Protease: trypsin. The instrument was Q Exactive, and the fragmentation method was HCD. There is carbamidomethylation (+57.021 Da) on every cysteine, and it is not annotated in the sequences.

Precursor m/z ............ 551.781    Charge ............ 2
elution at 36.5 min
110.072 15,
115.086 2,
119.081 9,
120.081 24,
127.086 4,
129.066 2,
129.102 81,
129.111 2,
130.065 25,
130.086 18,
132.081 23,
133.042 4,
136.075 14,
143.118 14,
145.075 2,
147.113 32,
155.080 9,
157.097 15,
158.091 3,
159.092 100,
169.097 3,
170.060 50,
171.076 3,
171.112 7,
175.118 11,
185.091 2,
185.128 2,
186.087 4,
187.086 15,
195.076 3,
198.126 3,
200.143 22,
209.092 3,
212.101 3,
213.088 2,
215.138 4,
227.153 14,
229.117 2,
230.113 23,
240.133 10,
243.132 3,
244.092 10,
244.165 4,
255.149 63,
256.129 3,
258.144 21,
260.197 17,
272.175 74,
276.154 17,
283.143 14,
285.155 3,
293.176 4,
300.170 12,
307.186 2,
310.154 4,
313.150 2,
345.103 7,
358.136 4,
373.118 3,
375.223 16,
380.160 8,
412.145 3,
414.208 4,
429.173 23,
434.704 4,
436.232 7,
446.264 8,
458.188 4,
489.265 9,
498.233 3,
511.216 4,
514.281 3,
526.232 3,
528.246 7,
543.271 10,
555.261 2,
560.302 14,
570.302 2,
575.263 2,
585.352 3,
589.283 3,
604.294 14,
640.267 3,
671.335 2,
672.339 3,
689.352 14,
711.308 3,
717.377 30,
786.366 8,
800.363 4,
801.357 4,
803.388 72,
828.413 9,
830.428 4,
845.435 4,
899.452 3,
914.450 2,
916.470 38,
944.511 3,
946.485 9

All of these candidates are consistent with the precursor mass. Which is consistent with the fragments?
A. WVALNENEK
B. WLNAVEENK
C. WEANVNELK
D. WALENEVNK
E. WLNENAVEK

WLNENAVEK, option E. The b and y ion matches total 3 for A, 6 for B, 3 for C, 4 for D and 9 for E.

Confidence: 0.99
Assignments: 129.102 = y1-H2O+; 130.086 = y1-NH3+; 147.113 = y1+; 159.092 = imm W; 258.144 = y2-H2O+; 272.175 = a2+; 276.154 = y2+; 285.155 = int(NAV); 300.170 = b2+; 358.136 = int(NEN); 375.223 = y3+; 429.173 = int(NENA); 446.264 = y4+; 526.232 = b4-NH3+; 543.271 = prec-NH3++; 560.302 = y5+; 640.267 = b5-NH3+; 671.335 = y6-H2O+; 689.352 = y6+; 711.308 = b6-NH3+; 786.366 = y7-NH3+; 803.388 = y7+; 899.452 = y8-NH3+; 916.470 = y8+